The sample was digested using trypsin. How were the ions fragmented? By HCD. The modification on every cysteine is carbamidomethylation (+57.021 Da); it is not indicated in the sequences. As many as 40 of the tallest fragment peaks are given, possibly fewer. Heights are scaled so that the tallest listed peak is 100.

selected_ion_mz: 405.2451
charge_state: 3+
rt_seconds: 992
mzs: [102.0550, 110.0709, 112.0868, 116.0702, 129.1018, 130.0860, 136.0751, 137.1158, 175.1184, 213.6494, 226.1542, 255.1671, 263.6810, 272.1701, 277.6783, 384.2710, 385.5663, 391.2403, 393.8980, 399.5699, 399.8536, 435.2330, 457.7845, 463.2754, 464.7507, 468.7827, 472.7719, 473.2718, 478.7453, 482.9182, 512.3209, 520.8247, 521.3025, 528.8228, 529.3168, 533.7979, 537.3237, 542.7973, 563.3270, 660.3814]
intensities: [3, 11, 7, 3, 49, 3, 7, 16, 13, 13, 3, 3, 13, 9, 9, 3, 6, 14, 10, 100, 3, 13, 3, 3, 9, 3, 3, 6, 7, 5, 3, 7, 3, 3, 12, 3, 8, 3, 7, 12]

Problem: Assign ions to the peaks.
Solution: y1 +R (175.1184); y2 +P (272.1701); y3 +Y (435.2330); y4 +K (563.3270); y5 +P (660.3814); y7++ +RQ (472.7719); b3++ +LRR (213.6494); b4++ +Q (277.6783); b4-NH3 (537.3237); prec-NH3+++ (399.5699); internal-PK (226.1542); imm(R-NH3) (112.0868); imm(Y) (136.0751)

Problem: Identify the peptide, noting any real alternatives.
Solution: LRRQPKYPR
Probability correct: 99%

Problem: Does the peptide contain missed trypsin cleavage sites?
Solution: 3: after R2, R3 and K6.

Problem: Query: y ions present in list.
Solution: y1, y2, y3, y4, y5 and y7.

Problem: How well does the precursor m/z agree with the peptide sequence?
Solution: The theoretical value, m/z 405.2474, yields a relative error of -5.7 ppm.

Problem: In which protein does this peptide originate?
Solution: Large ribosomal subunit protein uL23 (RPL23A, P62750), residues 54 to 62.